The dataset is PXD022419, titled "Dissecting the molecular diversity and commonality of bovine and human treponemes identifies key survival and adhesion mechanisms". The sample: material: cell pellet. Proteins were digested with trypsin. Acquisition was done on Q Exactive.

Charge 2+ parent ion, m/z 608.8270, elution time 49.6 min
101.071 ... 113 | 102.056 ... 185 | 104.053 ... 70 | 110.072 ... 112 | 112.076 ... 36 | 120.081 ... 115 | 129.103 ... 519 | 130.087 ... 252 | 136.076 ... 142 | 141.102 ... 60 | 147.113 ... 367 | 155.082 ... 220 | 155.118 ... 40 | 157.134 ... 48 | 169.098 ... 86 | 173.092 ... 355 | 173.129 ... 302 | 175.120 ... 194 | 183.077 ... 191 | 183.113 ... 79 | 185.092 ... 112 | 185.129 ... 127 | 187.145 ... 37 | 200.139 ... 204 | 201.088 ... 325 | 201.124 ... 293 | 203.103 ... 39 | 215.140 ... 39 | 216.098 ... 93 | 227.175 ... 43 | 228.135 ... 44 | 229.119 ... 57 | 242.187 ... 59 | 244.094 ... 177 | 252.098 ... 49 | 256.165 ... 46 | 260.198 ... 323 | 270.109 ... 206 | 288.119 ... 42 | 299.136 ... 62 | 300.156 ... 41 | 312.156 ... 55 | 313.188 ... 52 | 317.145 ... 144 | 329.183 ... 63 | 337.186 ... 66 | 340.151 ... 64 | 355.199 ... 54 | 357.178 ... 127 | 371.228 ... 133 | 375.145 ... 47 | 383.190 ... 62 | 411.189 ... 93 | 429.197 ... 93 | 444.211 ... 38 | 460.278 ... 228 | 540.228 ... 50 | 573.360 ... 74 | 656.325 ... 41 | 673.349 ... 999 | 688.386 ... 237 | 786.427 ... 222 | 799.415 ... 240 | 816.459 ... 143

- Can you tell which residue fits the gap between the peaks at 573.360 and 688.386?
  The match is aspartate (D): gap 115.026, residue mass 115.027.

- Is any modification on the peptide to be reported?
  No.

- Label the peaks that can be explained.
  147.11 -> y1 +K, 260.20 -> y2 +I, 460.28 -> y4 +AE, 573.36 -> y5 +I, 688.39 -> y6 +D, 816.46 -> y7 +Q, 201.09 -> b2 +EA, 288.12 -> b3 +S, 129.10 -> y1-18, 130.09 -> y1-17, 242.19 -> y2-18, 371.23 -> y3-18, 799.42 -> y7-17, 183.08 -> b2-18, 270.11 -> b3-18, 383.19 -> b4-18, 102.06 -> a1, 173.09 -> a2, 300.16 -> int DIA, 329.18 -> int SLQ, 357.18 -> int LQD, 429.20 -> int DIAE, 444.21 -> int SLQD, 101.07 -> imm(Q)

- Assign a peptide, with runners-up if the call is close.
  EASLQDIAEIK
Posterior probability: 99%
Lower-ranked matches: n/a

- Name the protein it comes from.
  Peptidase, U32 family (TPHV1_40147, A0A0B7GVE1, Treponema phagedenis), residues 154 to 164 (not unique: other genes encoding it, 1).

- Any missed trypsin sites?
  No missed sites.

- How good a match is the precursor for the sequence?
  We calculate m/z 608.8246, so the error is +3.9 ppm.